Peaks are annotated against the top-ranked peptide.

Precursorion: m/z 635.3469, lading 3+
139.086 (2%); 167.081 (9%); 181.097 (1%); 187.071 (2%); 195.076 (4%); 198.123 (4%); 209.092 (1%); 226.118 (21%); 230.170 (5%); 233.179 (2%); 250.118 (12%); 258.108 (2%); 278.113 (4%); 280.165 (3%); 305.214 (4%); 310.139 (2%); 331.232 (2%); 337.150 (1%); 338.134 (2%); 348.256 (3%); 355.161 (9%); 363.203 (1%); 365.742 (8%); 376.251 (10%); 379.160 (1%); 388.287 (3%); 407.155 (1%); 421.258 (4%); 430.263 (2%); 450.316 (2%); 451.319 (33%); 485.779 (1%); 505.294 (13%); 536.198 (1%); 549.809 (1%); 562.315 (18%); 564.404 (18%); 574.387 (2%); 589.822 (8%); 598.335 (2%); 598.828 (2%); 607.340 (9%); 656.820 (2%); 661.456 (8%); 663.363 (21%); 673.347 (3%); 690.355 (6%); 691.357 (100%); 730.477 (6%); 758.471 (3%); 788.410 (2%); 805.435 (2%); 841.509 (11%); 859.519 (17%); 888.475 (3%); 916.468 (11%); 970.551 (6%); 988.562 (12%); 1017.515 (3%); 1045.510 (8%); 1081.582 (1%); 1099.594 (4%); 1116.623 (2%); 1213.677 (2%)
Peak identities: 691.36 = b4+ | 451.32 = y1+ | 226.12 = int. PQ | 663.36 = a4+ | 564.40 = y2+ | 562.32 = b3+ | 859.52 = y5+ | 505.29 = b2+ | 988.56 = y6+ | 841.51 = y5-H2O+ | 916.47 = b6+ | 376.25 = b1+ | 167.08 = int. S[Dehydrated]P | 355.16 = int. EPQ | 607.34 = y8++ | 1045.51 = b7+ | 661.46 = y3+ | 365.74 = y4++ | 970.55 = y6-H2O+ | 730.48 = y4+ | 421.26 = y5-H2O++ | 198.12 = int. PQ-CO | 1099.59 = y7-NH3+ | 305.21 = tag ion | 888.48 = a6+ | 280.17 = int. S[Dehydrated]PL | 1017.52 = a7+ | 673.35 = b4-H2O+ | 348.26 = a1+ | 598.34 = y8-H2O++ | 430.26 = y5++ | 788.41 = b5+ | 187.07 = int. EG | 1213.68 = y8+ | 1116.62 = y7+ | 598.83 = y8-NH3++ | 139.09 = int. S[Dehydrated]P-CO | 331.23 = y3++ | 258.11 = int. QE | 485.78 = y6-H2O++ | 549.81 = y7-H2O++ | 337.15 = int. EPQ-H2O
Candidates: {"[TMTpro]-AEGEPQEES[Dehydrated]PLK[TMTpro]": "90%"}
Modifications: a TMTpro tag on the N-terminus, dehydration on S9 and a TMTpro tag on K12 | Theoretical neutral mass: 1903.0184 Da | Matched intensity: 86% | Bonds covered: 11 of 11 | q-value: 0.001 | Protein's organism: Homo sapiens | Precursor neutral mass: 1903.019 Da

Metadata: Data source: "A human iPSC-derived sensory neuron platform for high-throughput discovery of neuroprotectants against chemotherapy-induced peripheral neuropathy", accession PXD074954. Species: Homo sapiens. Sample details: run type: fraction series; extract: Fe-NTA phosphopeptide enrichment; fraction: 7. Proteins were digested with trypsin. The instrument in this experiment was Orbitrap Ascend; ions were fragmented by HCD.